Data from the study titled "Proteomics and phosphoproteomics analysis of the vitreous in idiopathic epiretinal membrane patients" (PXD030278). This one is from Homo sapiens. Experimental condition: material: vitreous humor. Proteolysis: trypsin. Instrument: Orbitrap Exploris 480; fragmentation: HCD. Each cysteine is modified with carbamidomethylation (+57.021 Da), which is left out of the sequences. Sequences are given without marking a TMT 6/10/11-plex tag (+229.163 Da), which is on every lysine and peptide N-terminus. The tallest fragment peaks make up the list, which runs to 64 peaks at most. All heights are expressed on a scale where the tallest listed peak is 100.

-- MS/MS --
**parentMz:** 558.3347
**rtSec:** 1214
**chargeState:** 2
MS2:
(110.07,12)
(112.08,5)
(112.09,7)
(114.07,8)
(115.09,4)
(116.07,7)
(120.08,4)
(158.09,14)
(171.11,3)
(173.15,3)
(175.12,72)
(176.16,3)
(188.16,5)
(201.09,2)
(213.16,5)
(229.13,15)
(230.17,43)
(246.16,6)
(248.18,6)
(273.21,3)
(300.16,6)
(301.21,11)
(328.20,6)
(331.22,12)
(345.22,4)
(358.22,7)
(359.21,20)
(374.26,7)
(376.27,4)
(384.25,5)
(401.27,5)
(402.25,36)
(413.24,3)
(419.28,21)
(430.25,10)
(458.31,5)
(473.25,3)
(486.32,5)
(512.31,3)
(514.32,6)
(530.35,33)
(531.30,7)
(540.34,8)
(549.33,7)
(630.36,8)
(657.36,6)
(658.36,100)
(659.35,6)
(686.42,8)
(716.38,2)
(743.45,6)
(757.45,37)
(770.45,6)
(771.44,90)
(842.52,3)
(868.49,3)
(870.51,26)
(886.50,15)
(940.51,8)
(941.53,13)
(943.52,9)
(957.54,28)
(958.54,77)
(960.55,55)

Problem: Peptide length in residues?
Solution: 8 residues.

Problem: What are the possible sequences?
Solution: EAEVLVAR, 99%

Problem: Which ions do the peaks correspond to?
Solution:
ion	m/z
b4	658.36
b5	771.44
y1	175.12
intact tag	230.17
y7	757.45
a2	402.25
b6	870.51
b1	359.21
y2-17	229.13
y1-17	158.09
a1	331.22
b2	430.25
y6	686.42
a4	630.36
Imm-R-17	112.09
prec-18(2+)	549.33
a3	531.30
int AEV	300.16
y3-17	328.20
y2	246.16
a5	743.45
y4	458.31
int VL	213.16
y3	345.22
int AEVL	413.24
a6	842.52
int VA	171.11
int AE	201.09

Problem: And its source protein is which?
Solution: Brevican core protein (BCAN, Q96GW7), residues 87 to 94.

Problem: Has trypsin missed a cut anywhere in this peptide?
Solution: No.

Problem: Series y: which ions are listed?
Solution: y1, y2, y3, y4, y6 and y7.

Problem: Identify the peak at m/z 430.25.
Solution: m/z 430.25 represents b2, namely the first 2 residues (EA), charge 1+.